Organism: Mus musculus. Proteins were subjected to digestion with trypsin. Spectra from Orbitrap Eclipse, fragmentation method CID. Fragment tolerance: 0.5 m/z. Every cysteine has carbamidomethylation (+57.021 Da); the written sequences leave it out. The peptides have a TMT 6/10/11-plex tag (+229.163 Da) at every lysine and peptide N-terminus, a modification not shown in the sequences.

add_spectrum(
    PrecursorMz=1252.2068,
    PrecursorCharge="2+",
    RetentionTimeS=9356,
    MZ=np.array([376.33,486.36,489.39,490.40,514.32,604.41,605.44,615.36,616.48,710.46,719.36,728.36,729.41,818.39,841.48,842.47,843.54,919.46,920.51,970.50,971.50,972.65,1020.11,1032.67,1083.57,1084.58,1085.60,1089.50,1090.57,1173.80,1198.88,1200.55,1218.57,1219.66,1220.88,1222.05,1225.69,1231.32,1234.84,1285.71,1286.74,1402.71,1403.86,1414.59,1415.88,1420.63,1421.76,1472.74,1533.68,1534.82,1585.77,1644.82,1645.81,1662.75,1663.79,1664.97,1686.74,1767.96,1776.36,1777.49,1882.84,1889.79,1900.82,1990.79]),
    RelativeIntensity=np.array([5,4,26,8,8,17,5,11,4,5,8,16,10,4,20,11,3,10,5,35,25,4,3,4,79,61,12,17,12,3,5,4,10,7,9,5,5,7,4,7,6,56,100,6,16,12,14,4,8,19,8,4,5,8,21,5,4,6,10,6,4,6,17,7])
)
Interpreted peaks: y1+ +K = 376.33, y2+ +I = 489.39, y3+ +D = 604.41, y4+ +D = 719.36, y5+ +V = 818.39, y6+ +T = 919.46, y7+ +L = 1032.67, y8+ +G = 1089.50, y9+ +E = 1218.57, y10+ +W[Oxidation] = 1420.63, y11+ +L = 1533.68, y12+ +E = 1662.75, b3+ +NGL = 514.32, b4+ +T = 615.36, b5+ +L = 728.36, b6+ +I = 841.48, b7+ +E = 970.50, b8+ +L = 1083.57, b9+ +W[Oxidation] = 1285.71, b10+ +E = 1414.59, y9-H2O+ = 1200.55, y10-H2O+ = 1402.71, y12-H2O+ = 1644.82, y12-NH3+ = 1645.81, b5-H2O+ = 710.46, b14-NH3+ = 1767.96, b15-NH3+ = 1882.84, a3+ = 486.36, y2+ iso1 = 490.40, y3+ iso1 = 605.44, b4+ iso1 = 616.48, b5+ iso1 = 729.41, b6+ iso1 = 842.47, y6+ iso1 = 920.51, b7+ iso1 = 971.50, b8+ iso1 = 1084.58, y8+ iso1 = 1090.57, y9+ iso1 = 1219.66, b9+ iso1 = 1286.74
Candidates:
* NGLTLIELW[Oxidation]EGLTVDDIK (prob. 0.90)
Modifications: oxidation on W9
Precursor error: +0.1 ppm
Bonds covered: 15 of 17
Protein match: Succinyl-CoA:3-ketoacid coenzyme A transferase 1, mitochondrial (Oxct1, Q9D0K2)
Position in protein: 482-499
Organism: Mus musculus
Measured neutral mass: 2502.399 Da
Order taken from the database: N1-L3